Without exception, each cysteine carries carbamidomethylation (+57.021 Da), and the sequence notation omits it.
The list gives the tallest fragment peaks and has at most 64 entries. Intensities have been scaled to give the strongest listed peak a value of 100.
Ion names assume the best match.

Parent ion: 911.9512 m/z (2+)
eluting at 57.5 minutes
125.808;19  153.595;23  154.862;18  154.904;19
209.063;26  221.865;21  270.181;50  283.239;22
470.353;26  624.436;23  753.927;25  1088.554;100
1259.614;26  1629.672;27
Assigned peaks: 1088.55 [y11] | 270.18 [b3] | 1259.61 [y13]
Rank 1: LGVM(+15.99)FGNPETTTGGNALK
Certainty: tentative
Also possible: none close

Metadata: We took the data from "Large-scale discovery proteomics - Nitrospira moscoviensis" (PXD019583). Organism(s): Nitrospira moscoviensis. Experimental condition: run type: fraction series; strain: M-1; genome: NZ_CP011801.1; material: cells; medium: NOB mineral salts medium with nitrite; setting: membrane bioreactor, steady state; extract: soluble protein fraction, high pH reversed-phase fractionated; fraction: high pH fraction 8. The digesting enzyme was trypsin. The experiment used Q Exactive as its mass spectrometer.